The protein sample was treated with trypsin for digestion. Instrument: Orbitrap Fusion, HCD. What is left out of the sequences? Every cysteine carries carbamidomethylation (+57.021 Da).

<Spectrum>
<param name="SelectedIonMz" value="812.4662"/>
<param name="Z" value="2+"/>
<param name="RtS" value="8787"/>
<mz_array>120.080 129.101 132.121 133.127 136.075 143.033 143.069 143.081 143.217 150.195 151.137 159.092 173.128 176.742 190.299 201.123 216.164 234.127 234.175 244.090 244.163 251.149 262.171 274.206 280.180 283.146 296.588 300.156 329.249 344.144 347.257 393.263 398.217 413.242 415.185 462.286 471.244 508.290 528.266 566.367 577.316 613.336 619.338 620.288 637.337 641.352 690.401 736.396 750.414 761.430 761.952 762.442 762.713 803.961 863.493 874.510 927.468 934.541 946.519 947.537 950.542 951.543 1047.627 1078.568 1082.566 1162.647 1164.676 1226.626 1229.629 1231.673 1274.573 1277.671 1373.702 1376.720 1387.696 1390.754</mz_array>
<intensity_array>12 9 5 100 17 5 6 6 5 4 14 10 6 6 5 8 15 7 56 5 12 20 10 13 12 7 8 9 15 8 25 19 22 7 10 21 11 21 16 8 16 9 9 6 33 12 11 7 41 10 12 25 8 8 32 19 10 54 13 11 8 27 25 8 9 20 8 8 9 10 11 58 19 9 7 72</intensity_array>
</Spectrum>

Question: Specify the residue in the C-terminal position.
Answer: Lysine (K)

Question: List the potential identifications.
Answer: TK[Label:2H(4)]LDDLALLEDLEK[Label:2H(4)]
Certainty: 99%

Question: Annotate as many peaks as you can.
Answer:
y1-H2O+: 133.127
y12+: 1390.754
y11+: 1277.671
b2+: 234.175
y8+: 934.541
y6+: 750.414
y5+: 637.337
y7+: 863.493
b3+: 347.257
y9+: 1047.627
y4+: 508.290
b4+: 462.286
y10+: 1162.647
b8+: 874.510
y3+: 393.263
b5+: 577.316
b2-H2O+: 216.164
b3-H2O+: 329.249
y1+: 151.137
y2+: 280.180
y13++: 761.952
b6+: 690.401
int(LLED): 471.244
b7+: 761.430
y2-H2O+: 262.171
b11+: 1231.673
int(DLA): 300.156
int(LDD): 344.144
p-NH3++: 803.961

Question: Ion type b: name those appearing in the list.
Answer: b2, b3, b4, b5, b6, b7, b8 and b11.

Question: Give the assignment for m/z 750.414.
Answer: The peak at m/z 750.414 comes from y6+, that is, the last 6 residues (LEDLEK), charge 1+.